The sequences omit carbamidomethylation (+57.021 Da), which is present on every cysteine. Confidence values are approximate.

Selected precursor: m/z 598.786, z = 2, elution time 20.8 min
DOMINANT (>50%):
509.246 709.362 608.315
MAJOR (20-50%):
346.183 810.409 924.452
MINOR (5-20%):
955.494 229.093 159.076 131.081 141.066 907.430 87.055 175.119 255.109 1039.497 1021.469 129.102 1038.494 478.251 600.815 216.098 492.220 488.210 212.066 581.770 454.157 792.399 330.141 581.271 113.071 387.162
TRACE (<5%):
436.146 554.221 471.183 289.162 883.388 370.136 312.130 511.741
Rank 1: GTNNTTVYGNR
Conf.: 99%
Elemental formula: C48H77N17O19 | Calculated monoisotopic mass: 1195.5582 Da | Explained intensity: 85% | Backbone bonds with an ion: 9 of 10 | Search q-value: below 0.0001 | Neutral mass: 1195.557 Da | Order not shown by the fragments: G1-T2
Peak assignments: Imm-N (87.06), a2 (131.08), b2-H2O (141.07), b2 (159.08), y1 (175.12), internal TN (216.10), internal NN (229.09), b3-H2O (255.11), y2 (289.16), internal TNN-H2O (312.13), internal TNN (330.14), y3 (346.18), b4-NH3 (370.14), b4 (387.16), b5-NH3 (471.18), b5 (488.21), y4-NH3 (492.22), y4 (509.25), y5 (608.32), y6 (709.36), y7-H2O (792.40), y7 (810.41), y8-NH3 (907.43), y8 (924.45), y9-NH3 (1021.47), y9 (1038.49), y9 13C (1039.50)

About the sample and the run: This sample is of Prevotella intermedia ATCC 25611 = DSM 20706 origin. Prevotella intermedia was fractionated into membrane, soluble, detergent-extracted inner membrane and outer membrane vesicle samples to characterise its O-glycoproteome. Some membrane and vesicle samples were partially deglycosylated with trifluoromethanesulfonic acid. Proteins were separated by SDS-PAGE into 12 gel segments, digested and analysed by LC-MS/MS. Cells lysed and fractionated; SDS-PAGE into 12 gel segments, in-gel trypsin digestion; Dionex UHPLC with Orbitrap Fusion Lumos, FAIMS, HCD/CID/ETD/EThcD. Experimental condition: strain: ATCC 25611. The digestion used trypsin. Measured on Orbitrap Fusion Lumos.